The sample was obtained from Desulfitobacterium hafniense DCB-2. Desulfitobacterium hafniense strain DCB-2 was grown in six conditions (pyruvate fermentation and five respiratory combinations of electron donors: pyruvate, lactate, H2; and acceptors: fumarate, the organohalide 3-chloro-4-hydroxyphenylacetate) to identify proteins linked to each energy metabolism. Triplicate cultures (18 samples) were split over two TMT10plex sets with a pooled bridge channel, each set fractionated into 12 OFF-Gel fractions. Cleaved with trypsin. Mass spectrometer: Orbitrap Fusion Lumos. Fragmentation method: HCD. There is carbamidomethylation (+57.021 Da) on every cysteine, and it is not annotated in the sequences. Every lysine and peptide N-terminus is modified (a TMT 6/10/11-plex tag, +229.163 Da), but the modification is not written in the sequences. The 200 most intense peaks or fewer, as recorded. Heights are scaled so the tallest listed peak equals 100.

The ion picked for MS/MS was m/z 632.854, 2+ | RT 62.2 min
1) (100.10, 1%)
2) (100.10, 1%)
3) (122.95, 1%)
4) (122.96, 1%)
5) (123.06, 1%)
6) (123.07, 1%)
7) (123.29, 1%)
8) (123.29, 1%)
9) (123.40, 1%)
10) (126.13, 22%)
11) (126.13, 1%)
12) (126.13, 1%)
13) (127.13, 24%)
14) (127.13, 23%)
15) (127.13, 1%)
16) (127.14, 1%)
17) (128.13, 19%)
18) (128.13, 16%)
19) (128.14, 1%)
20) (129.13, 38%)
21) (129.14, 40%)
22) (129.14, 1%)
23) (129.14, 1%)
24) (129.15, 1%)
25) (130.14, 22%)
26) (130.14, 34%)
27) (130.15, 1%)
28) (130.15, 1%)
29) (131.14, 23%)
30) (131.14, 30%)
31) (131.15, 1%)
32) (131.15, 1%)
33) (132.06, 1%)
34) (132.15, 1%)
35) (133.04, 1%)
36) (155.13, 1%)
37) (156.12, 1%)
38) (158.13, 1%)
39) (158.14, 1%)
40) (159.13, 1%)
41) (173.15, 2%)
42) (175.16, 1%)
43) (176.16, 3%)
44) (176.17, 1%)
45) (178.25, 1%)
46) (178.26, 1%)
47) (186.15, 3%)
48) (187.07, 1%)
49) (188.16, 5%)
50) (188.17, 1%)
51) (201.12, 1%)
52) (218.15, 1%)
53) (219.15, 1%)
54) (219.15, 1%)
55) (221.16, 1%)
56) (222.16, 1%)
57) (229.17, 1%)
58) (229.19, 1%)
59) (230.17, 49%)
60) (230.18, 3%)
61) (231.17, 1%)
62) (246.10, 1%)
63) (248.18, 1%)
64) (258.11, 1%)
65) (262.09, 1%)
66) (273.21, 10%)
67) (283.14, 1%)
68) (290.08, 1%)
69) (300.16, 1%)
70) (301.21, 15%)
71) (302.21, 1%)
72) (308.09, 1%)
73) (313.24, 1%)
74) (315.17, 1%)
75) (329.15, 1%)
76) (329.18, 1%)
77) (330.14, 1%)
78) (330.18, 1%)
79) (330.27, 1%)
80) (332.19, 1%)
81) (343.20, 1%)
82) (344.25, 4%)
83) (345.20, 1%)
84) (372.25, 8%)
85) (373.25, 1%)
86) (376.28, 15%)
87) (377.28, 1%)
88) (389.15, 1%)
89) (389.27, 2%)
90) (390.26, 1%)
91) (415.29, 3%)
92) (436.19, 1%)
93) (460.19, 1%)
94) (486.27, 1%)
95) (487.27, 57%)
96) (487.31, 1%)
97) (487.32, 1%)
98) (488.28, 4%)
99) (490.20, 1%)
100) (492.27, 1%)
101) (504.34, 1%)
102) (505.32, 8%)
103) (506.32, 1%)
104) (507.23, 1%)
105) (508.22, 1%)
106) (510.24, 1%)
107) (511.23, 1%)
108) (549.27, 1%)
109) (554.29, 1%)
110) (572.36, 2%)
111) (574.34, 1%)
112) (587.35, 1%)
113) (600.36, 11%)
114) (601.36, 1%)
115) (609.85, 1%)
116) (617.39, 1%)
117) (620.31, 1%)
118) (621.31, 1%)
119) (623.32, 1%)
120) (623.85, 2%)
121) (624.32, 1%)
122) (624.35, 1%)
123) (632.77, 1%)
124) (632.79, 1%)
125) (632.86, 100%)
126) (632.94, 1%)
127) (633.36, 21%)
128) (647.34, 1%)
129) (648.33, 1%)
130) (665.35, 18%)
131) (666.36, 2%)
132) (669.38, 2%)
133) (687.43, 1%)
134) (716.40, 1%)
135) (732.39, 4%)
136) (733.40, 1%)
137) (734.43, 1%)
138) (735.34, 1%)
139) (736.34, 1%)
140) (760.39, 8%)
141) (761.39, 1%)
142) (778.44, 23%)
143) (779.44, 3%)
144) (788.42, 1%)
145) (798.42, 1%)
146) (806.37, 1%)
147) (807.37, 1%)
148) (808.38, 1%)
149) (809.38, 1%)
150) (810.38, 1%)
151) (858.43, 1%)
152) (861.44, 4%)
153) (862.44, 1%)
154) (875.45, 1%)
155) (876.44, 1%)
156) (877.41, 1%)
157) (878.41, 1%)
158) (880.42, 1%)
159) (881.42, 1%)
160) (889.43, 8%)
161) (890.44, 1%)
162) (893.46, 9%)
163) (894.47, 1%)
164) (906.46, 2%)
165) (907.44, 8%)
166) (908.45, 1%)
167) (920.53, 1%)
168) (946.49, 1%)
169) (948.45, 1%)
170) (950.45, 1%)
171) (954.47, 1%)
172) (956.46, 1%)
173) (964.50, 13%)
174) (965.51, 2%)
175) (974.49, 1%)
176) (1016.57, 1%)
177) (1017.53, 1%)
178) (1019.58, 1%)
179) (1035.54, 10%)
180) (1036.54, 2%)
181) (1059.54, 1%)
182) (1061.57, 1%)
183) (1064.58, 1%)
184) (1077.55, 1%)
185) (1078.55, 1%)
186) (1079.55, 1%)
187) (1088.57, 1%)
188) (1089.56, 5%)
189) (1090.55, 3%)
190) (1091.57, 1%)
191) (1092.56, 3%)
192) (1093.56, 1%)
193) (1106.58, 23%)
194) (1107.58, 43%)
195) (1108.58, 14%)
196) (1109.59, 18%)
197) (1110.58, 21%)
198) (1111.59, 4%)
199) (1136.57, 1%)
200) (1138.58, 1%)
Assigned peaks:
* 632.86 = precursor^2
* 487.27 = b3
* 230.17 = tag ion
* 129.14 = reporter
* 129.13 = reporter
* 130.14 = reporter
* 131.14 = reporter
* 127.13 = reporter
* 127.13 = reporter
* 131.14 = reporter
* 778.44 = y4
* 126.13 = reporter
* 130.14 = reporter
* 633.36 = precursor^2 M+1
* 128.13 = reporter
* 665.35 = y3
* 128.13 = reporter
* 376.28 = y1
* 301.21 = b1
* 964.50 = y6
* 600.36 = b4
* 273.21 = a1
* 893.46 = y5
* 372.25 = b2
* 889.43 = b6
* 760.39 = b5
* 505.32 = y2
* 732.39 = a5
* 861.44 = a6
* 344.25 = a2
* 488.28 = b3 M+1
* 779.44 = y4 M+1
* 572.36 = a4
* 623.85 = precursor-18^2
* 965.51 = y6 M+1
* 666.36 = y3 M+1
* 894.47 = y5 M+1
* 231.17 = tag ion M+1
* 890.44 = b6 M+1
* 761.39 = b5 M+1
* 133.04 = imm. C(cam)
* 601.36 = b4 M+1
* 290.08 = int(CE)
* 129.14 = reporter
* 129.14 = reporter
* 862.44 = a6 M+1
* 377.28 = y1 M+1
* 506.32 = y2 M+1
* 130.15 = reporter
* 130.15 = reporter
* 302.21 = b1 M+1
* 131.15 = reporter
* 127.13 = reporter
* 876.44 = y5-17
* 131.15 = reporter
* 487.31 = y2-18
* 648.33 = y3-17
* 300.16 = int(ADI)
* 733.40 = a5 M+1
* 262.09 = int(CE-28)
* 127.14 = reporter
* 875.45 = y5-18
* 126.13 = reporter
* 373.25 = b2 M+1
* 460.19 = int(ADIC)
* 126.13 = reporter
* 129.15 = reporter
* 389.15 = int(DIC)
* 187.07 = int(AD)
* 128.14 = reporter
* 946.49 = y6-18
* 647.34 = y3-18
Candidates:
1) AADICEK, high, 99%
Modifications: only the fixed ones; Molecular formula: C48[13C]8H95N11[15N]2O17S; Calculated monoisotopic mass: 1263.6899 Da; Intensity explained: 75%; Bonds covered: 6 of 6; Protein: Extracellular ligand-binding receptor (Dhaf_4926, B8G0I4); Residues: 346-352; Measured neutral mass: 1263.693 Da; Stretches of unproven order: none